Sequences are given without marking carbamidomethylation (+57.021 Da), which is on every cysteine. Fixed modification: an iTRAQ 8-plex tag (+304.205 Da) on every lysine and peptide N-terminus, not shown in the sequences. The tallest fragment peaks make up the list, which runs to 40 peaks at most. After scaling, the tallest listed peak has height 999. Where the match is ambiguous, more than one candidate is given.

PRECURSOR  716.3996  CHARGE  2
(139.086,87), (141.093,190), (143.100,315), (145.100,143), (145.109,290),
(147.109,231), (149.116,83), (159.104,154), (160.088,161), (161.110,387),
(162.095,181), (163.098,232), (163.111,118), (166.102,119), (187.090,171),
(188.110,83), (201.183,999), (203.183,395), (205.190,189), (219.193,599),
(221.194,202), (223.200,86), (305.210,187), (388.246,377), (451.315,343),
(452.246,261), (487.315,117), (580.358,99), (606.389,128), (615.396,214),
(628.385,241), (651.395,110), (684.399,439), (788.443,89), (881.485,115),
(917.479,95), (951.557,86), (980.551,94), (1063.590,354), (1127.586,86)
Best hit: M[Oxidation]VTEAEK [fairly high, 90%]
Mods: oxidation on M1
Theoretical neutral mass: 1430.7900 Da
Mass error: -3.8 ppm
Bonds covered: 5 of 6
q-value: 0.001
Protein: Glutamate dehydrogenase (gdhA, B0JQI9)
Location: 382-388
Species: Microcystis aeruginosa
Peak annotations: tag ion (305.210); y_1 (451.315); b_1 (452.246); b_2-CH4SO (487.315); y_2 (580.358); y_3 (651.395); parent-CH4SO^2+ (684.399); b_5-CH4SO (788.443); y_5 (881.485); b_6-CH4SO (917.479); y_6 (980.551)

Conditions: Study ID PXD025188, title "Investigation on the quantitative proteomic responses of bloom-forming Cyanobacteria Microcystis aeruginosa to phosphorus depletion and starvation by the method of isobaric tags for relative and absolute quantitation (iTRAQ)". The sample was prepared from Microcystis aeruginosa. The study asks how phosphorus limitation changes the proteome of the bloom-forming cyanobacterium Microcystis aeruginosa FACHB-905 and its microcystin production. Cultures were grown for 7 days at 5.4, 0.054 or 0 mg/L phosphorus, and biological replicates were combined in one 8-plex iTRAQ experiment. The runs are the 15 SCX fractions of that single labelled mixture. Sample details: strain: FACHB-905; material: cells; medium: BG-11 with varied phosphorus; time: 7 days; mixed conditions: phosphorus 5.4 mg/L (2 replicates), 0.054 mg/L (3 replicates), 0 mg/L (3 replicates); fraction: SCX fraction 7. enzyme=trypsin. These are HCD spectra acquired on Q Exactive HF.